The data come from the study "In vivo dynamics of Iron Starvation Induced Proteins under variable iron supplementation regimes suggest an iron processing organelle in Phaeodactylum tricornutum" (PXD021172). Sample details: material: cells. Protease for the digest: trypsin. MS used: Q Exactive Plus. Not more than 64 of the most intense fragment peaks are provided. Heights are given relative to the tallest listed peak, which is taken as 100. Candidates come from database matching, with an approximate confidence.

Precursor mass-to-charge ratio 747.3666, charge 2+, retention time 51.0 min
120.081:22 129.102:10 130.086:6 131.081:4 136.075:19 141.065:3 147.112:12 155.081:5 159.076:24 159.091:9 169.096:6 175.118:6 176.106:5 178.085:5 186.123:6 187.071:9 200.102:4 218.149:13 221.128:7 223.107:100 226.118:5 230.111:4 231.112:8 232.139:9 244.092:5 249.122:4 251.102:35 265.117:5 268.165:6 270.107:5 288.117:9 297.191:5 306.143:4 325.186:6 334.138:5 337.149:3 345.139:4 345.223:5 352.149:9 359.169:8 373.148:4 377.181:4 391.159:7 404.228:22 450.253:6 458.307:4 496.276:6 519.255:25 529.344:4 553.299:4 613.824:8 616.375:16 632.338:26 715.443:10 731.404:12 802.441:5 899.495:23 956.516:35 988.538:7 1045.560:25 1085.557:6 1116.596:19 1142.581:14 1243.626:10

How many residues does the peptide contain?
It contains 14 residues.

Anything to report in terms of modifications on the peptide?
None.

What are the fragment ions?
| m/z | ion |
|---|---|
| 147.112 | y1 |
| 218.149 | y2 |
| 404.228 | y3 |
| 519.255 | y4 |
| 632.338 | y5 |
| 731.404 | y6 |
| 802.441 | y7 |
| 899.495 | y8 |
| 450.253 | y8²⁺ |
| 956.516 | y9 |
| 1085.557 | y10 |
| 1142.581 | y11 |
| 1243.626 | y12 |
| 251.102 | b2 |
| 352.149 | b3 |
| 129.102 | y1-H2O |
| 130.086 | y1-NH3 |
| 334.138 | b3-H2O |
| 391.159 | b4-H2O |
| 223.107 | a2 |
| 131.081 | TG-CO internal |
| 141.065 | TG-H2O internal |
| 155.081 | GP internal |
| 159.076 | TG internal |
| 169.096 | PA internal |
| 187.071 | GE internal |
| 226.118 | GPA internal |
| 244.092 | GEG internal |
| 265.117 | YT internal |
| 268.165 | PAV internal |
| 270.107 | TGE-H2O internal |
| 288.117 | TGE internal |
| 325.186 | GPAV internal |
| 345.139 | TGEG internal |
| 373.148 | DWA internal |
| 496.276 | PAVID internal |
| 136.075 | immonium Y |
| 159.091 | immonium W |

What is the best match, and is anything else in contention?
SYTGEGPAVIDWAK, high, 99%

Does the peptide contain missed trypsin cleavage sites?
No, none.

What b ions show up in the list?
b2 and b3.